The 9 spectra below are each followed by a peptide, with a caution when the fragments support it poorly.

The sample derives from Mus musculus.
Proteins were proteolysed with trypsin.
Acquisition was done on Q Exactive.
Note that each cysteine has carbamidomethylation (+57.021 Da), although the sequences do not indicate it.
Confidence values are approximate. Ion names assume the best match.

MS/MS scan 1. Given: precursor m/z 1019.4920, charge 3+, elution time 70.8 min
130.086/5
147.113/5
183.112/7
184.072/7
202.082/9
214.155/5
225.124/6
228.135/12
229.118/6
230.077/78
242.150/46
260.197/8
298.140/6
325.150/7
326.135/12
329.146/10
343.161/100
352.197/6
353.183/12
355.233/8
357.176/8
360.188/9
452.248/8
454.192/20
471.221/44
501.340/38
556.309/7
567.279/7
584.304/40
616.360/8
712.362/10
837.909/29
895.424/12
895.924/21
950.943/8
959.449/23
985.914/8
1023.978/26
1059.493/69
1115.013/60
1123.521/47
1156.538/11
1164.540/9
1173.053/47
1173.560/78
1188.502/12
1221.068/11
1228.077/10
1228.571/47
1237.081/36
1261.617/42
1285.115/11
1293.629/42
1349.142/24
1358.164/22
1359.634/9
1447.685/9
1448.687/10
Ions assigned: 343.161 -> b3, 230.077 -> b2, 1173.560 -> y9-NH3, 1059.493 -> y18 2+, 1115.013 -> y19-NH3 2+, 1228.571 -> y21-NH3 2+, 1173.053 -> y20 2+, 1123.521 -> y19 2+, 242.150 -> internal-LQ, 471.221 -> b4, 1261.617 -> y10, 1293.629 -> y22 2+, 584.304 -> b5, 501.340 -> y4, 1237.081 -> y21 2+, 837.909 -> y14 2+, 1023.978 -> y17 2+, 1349.142 -> y23-NH3 2+, 959.449 -> y16 2+, 895.924 -> y15 2+ isotope, 454.192 -> b4-NH3, 895.424 -> y15 2+, 228.135 -> internal-QV, 326.135 -> b3-NH3, 1285.115 -> y22-NH3 2+, 1448.687 -> y12 isotope, 712.362 -> b6, 329.146 -> internal-QAE, 1228.077 -> y21-H2O 2+, 1164.540 -> y20-NH3 2+, 202.082 -> a2, 1447.685 -> y12, 950.943 -> y16-NH3 2+, 355.233 -> internal-LQL, 616.360 -> y5, 357.176 -> internal-DLQ, 260.197 -> y2, 567.279 -> b5-NH3, 556.309 -> a5, 325.150 -> b3-H2O, 229.118 -> internal-DL, 214.155 -> internal-LQ-CO, 130.086 -> y1-NH3, 147.113 -> y1
Sequence: NDLQLQVQAEQDNLADAEERCDQLIK (confident, 99%)
Elemental formula: C125H206N38O49S
Theoretical neutral mass: 3055.4517 Da
Mass error: +0.8 ppm
Cleavages seen: 17 of 25

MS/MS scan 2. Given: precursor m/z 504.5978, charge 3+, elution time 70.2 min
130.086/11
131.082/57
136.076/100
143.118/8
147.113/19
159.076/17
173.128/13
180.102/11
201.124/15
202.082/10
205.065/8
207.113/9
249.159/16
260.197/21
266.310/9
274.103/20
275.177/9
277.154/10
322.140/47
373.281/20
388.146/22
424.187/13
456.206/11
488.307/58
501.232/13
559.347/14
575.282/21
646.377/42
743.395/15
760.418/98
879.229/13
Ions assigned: 136.076 -> imm Y, 760.418 -> y7, 488.307 -> y4, 131.082 -> a2, 322.140 -> b3, 646.377 -> y6, 388.146 -> internal-NSAD, 575.282 -> b6-CH4SO, 260.197 -> y2, 373.281 -> y3, 274.103 -> internal-SAD, 147.113 -> y1, 159.076 -> b2, 249.159 -> internal-YL-CO, 743.395 -> y7-NH3, 559.347 -> y5, 424.187 -> internal-YLM(+15.99), 130.086 -> y1-NH3, 277.154 -> internal-YL, 202.082 -> internal-NS, 205.065 -> internal-M(+15.99)G
Sequence: SAYLM(+15.99)GLNSADLLK (confident, 99%)
Elemental formula: C66H110N16O22S
Theoretical neutral mass: 1510.7701 Da
Mass error: +1.0 ppm
Cleavages seen: 9 of 13

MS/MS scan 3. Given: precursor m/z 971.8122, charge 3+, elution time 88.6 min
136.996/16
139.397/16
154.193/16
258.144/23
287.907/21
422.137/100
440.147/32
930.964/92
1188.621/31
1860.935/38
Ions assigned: 422.137 -> b3-H2O, 930.964 -> y17 2+, 1860.935 -> y17, 440.147 -> b3, 258.144 -> y2-H2O
Sequence: EYM(+15.99)VISWKPPLDDGGSEITNYIIEK (tentative, 60%)

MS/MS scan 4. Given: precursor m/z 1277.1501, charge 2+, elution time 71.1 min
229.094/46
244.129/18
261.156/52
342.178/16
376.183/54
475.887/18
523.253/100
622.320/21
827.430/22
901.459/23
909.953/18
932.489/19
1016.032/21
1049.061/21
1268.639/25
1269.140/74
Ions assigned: 523.253 -> y4, 1269.140 -> p-NH3 2+ isotope, 376.183 -> y3, 261.156 -> y2, 229.094 -> b2, 1268.639 -> p-NH3 2+, 827.430 -> b7, 1016.032 -> b18 2+, 1049.061 -> y18 2+, 622.320 -> y5, 909.953 -> b16 2+, 244.129 -> y2-NH3, 342.178 -> b3
Sequence: NNIDKLEGDHQLIQEALVFDNK (fairly confident, 90%)
Elemental formula: C111H177N31O38
Theoretical neutral mass: 2552.2871 Da
Mass error: -0.6 ppm
Cleavages seen: 9 of 21

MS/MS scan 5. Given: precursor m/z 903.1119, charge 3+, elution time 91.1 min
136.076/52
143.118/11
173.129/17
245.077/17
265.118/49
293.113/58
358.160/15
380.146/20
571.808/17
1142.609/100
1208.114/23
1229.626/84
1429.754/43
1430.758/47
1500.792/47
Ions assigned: 1142.609 -> y9, 293.113 -> b2, 136.076 -> imm Y, 265.118 -> a2, 1500.792 -> y13, 1430.758 -> y12 isotope, 1429.754 -> y12, 1208.114 -> y21 2+, 380.146 -> b3, 245.077 -> internal-DE, 571.808 -> y9 2+, 358.160 -> internal-IDE
Sequence: YESIDEDELLASLSPEELKELER (fairly confident, 90%)
Elemental formula: C117H187N27O46
Theoretical neutral mass: 2706.3124 Da
Mass error: +0.6 ppm
Cleavages seen: 5 of 22

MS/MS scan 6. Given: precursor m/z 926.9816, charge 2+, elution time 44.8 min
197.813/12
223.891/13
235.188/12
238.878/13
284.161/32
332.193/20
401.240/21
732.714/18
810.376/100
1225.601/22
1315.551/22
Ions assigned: 810.376 -> y8, 284.161 -> b3-H2O, 1225.601 -> y11, 401.240 -> b4, 332.193 -> y4
Sequence: TSLVLNWTKPEHDGGAK (fairly confident, 90%)
Elemental formula: C82H129N23O26
Theoretical neutral mass: 1851.9479 Da
Mass error: +0.4 ppm
Cleavages seen: 4 of 16

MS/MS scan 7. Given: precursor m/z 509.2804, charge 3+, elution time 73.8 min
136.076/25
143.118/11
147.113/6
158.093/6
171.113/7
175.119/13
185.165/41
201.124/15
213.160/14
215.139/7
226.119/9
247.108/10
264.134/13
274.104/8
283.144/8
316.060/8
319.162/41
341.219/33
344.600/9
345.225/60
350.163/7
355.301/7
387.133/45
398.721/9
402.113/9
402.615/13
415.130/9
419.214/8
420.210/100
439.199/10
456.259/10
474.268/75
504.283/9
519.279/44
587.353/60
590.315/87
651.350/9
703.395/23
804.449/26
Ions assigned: 420.210 -> y4, 590.315 -> y6, 519.279 -> y5, 185.165 -> a2, 319.162 -> y3, 341.219 -> b3, 804.449 -> y8, 136.076 -> imm Y, 703.395 -> y7, 201.124 -> internal-VT, 213.160 -> b2, 143.118 -> internal-AV-CO, 439.199 -> internal-QYF, 651.350 -> b5, 504.283 -> b4, 274.104 -> internal-TGD, 171.113 -> internal-AV, 215.139 -> internal-TI, 147.113 -> y1
Sequence: VIQYFATIAVTGDK (confident, 99%)
Elemental formula: C71H112N16O21
Theoretical neutral mass: 1524.8188 Da
Mass error: +0.4 ppm
Cleavages seen: 11 of 13

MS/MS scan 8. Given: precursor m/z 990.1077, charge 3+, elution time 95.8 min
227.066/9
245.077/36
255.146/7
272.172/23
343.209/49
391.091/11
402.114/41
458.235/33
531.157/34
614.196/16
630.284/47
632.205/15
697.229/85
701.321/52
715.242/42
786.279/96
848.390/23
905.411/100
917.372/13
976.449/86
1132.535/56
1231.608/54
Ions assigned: 905.411 -> y9, 976.449 -> y10, 701.321 -> y7, 343.209 -> y3, 630.284 -> y6, 245.077 -> internal-DE, 458.235 -> y4, 848.390 -> y8, 272.172 -> y2, 391.091 -> b3, 227.066 -> internal-DE-H2O, 255.146 -> y2-NH3
Sequence: CDDEGTTALVCDNGSGLVKAGFAGDDAPR (fairly confident, 90%)
Elemental formula: C120H190N36O48S2
Theoretical neutral mass: 2967.2975 Da
Mass error: +1.3 ppm
Cleavages seen: 9 of 28

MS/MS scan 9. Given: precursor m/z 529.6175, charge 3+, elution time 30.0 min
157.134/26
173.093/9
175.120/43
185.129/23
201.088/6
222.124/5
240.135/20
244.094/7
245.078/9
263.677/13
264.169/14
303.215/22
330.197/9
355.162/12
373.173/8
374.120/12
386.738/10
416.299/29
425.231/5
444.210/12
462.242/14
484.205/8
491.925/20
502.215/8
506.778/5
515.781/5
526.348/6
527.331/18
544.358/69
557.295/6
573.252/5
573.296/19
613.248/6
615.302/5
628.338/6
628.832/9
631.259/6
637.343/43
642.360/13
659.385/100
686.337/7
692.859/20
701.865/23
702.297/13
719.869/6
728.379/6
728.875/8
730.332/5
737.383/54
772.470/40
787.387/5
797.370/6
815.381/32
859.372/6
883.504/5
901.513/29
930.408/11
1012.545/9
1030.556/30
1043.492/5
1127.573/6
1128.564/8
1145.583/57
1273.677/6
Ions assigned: 659.385 -> y5, 544.358 -> y4, 1145.583 -> y9, 737.383 -> y12 2+, 637.343 -> y10 2+, 175.120 -> y1, 772.470 -> y6, 815.381 -> b7, 1030.556 -> y8, 901.513 -> y7, 416.299 -> y3, 157.134 -> a2, 185.129 -> b2, 701.865 -> y11 2+, 303.215 -> y2, 491.925 -> y12 3+, 692.859 -> y11-H2O 2+, 573.296 -> y9 2+, 527.331 -> y4-NH3, 264.169 -> y4-NH3 2+, 642.360 -> y5-NH3, 444.210 -> internal-AEKD, 355.162 -> internal-EKD-H2O, 374.120 -> internal-DEE, 386.738 -> y6 2+, 628.832 -> y10-NH3 2+, 1012.545 -> y8-H2O, 245.078 -> internal-DE, 330.197 -> y5 2+, 173.093 -> internal-AE-CO, 728.875 -> y12-NH3 2+, 373.173 -> internal-EKD, 502.215 -> internal-EKDE, 1128.564 -> y9-NH3, 686.337 -> b6, 244.094 -> internal-DQ, 526.348 -> y4-H2O, 628.338 -> y10-H2O 2+, 1273.677 -> y10, 1127.573 -> y9-H2O, 728.379 -> y12-H2O 2+, 201.088 -> internal-AE, 557.295 -> b5, 797.370 -> b7-H2O, 883.504 -> y7-H2O, 506.778 -> y8-H2O 2+, 425.231 -> y10 3+, 515.781 -> y8 2+, 787.387 -> a7, 1043.492 -> b9
Sequence: IAEKDEEIDQLKR (confident, 99%)
Elemental formula: C67H115N19O25
Theoretical neutral mass: 1585.8312 Da
Mass error: -0.3 ppm
Cleavages seen: 12 of 12